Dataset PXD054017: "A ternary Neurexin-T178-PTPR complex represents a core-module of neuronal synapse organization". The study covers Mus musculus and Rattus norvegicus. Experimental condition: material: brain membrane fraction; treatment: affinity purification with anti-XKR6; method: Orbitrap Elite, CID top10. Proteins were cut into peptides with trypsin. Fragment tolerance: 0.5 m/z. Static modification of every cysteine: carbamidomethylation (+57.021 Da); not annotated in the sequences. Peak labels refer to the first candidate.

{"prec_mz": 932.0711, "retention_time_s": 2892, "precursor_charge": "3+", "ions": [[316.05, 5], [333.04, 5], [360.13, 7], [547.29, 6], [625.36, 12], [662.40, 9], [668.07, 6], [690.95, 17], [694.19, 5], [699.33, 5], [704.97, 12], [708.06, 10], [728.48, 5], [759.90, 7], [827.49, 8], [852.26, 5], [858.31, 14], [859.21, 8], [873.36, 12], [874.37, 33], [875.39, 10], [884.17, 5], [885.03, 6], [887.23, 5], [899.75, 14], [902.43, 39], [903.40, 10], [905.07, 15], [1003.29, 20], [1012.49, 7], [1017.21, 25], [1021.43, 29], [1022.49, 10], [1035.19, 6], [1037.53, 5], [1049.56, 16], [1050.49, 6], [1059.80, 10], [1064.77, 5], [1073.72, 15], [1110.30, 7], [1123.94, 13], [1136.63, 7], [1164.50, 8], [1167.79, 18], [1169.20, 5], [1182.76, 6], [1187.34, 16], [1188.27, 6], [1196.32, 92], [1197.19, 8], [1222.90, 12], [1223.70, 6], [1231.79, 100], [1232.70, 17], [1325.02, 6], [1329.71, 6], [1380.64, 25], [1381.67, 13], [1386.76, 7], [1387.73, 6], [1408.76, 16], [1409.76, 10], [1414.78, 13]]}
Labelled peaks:
547.29  y5
662.40  y6 +D
874.37  y8 +PD
1021.43  y9 +F
1136.63  y10 +D
1380.64  y12 +PF
690.95  y12++
902.43  y16++
1017.21  y18++ +S(fo)N
1073.72  y19++ +I
1123.94  y20++ +T
1196.32  y22++ +GS
1231.79  y23++ +A
333.04  b3 +M(ox)GQ
1414.78  b14
708.06  b14++
316.05  b3-NH3
1167.79  y21++ or b22++
875.39  y8 isotope
1022.49  y9 isotope
1381.67  y12 isotope
Leading candidate: M(ox)GQAGSTIS(fo)NSHAQPFDFPDDSQNAK, probability 45%; M(ox)GQAGSTISNS(fo)HAQPFDFPDDSQNAK, probability 15%; M(ox)GQAGST(fo)ISNSHAQPFDFPDDSQNAK, probability 10%; anything else, probability 30%
The doubt is over which residue is modified.